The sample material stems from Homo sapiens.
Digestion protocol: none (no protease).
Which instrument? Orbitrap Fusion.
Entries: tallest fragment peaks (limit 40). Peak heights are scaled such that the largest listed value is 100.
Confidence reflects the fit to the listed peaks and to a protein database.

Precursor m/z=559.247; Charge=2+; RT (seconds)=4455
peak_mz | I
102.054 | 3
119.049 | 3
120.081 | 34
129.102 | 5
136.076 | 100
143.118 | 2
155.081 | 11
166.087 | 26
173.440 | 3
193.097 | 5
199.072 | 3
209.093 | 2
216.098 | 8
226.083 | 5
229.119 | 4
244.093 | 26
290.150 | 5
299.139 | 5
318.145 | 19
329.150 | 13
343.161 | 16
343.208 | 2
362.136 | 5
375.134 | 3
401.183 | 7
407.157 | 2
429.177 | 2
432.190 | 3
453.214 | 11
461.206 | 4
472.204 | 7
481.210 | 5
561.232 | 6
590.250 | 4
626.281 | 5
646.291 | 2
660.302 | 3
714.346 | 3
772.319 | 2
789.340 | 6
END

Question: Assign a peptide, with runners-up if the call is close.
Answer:
1. NEVEPGYYF (0.99)

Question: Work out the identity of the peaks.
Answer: 136.076 = imm(Y), 120.081 = imm(F), 244.093 = b2, 166.087 = y1, 318.145 = internal PGY, 343.161 = b3, 329.150 = y2, 155.081 = internal PG, 216.098 = a2, 472.204 = b4, 789.340 = b7, 481.210 = internal PGYY, 226.083 = b2-H2O, 626.281 = b6, 229.119 = internal EV, 102.054 = imm(E), 646.291 = y5, 772.319 = b7-NH3